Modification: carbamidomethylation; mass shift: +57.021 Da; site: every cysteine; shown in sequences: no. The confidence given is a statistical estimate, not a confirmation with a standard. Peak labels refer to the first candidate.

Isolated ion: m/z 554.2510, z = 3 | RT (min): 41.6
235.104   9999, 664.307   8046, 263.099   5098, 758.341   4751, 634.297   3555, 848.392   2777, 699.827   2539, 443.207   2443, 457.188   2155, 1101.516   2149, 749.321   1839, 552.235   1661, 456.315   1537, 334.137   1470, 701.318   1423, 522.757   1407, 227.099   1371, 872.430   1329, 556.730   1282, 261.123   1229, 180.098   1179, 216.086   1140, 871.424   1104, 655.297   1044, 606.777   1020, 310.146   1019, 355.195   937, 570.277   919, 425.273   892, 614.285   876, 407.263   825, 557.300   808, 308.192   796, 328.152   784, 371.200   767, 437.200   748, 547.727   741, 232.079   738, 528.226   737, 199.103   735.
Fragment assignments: [(371.200, "y3 +HSK"), (614.285, "y5 +NE"), (701.318, "y6 +S"), (758.341, "y7 +G"), (871.424, "y8 +L"), (1101.516, "y10 +TE"), (664.307, "y12 2+ +PE"), (443.207, "y12 3+"), (699.827, "y13 2+ +A"), (263.099, "b2 +DF"), (334.137, "b3 +A"), (606.777, "y11-H2O 2+"), (655.297, "y12-H2O 2+"), (749.321, "b14-NH3 2+"), (235.104, "a2"), (457.188, "int. PETE"), (570.277, "int. PETEL")]
Best hit: DFAPETELGSNEHSK
Estimated confidence: near certain, 99%
Modifications: none
Molecular formula: C70H105N19O28
Monoisotopic mass: 1659.7376 Da
Error: -3.9 ppm
Intensity explained: 63%
Backbone bonds with an ion: 8 of 14
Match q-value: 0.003
Cleavage: one end was not made by the enzyme
Stretches of unproven order: D1-F2, P4-E5, T6-E7, N11-E12, H13-K15

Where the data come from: Digested with trypsin. Analysis was carried out on impact II.